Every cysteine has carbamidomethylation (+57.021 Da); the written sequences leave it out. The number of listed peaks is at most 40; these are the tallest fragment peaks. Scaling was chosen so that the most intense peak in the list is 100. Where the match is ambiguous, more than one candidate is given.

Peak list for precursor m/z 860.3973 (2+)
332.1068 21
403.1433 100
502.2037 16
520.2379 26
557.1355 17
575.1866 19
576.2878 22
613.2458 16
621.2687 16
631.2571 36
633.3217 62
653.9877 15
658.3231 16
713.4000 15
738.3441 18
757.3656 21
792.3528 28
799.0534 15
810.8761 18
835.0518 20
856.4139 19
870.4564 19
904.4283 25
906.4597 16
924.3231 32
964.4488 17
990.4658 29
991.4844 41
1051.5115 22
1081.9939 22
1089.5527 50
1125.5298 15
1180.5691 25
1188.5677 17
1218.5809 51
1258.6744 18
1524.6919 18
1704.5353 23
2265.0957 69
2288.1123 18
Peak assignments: 520.2379 y4 | 633.3217 y5 | 990.4658 y8 | 1089.5527 y9 | 1218.5809 y10 | 332.1068 b3 | 403.1433 b4 | 631.2571 b6 | 613.2458 b6-H2O
ID: SDEAVEVEEVIEESR
Chance of being right: 99%
Modifications: none; Monoisotopic mass: 1718.7847 Da; Share of listed intensity explained: 37%; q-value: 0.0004; Protein: Caveolae-associated protein 1 (Cavin1, O54724); Residues: 205-219; Neutral mass: 1718.780 Da; Order not fixed by the main ion series: S1-E3, E8-V10, E12-R15

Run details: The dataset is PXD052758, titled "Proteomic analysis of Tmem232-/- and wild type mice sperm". Source species: Mus musculus. The sample was digested using trypsin. Measurements were performed with timsTOF Pro as the instrument. Charge deconvolution was applied to those fragments whose charge was readable.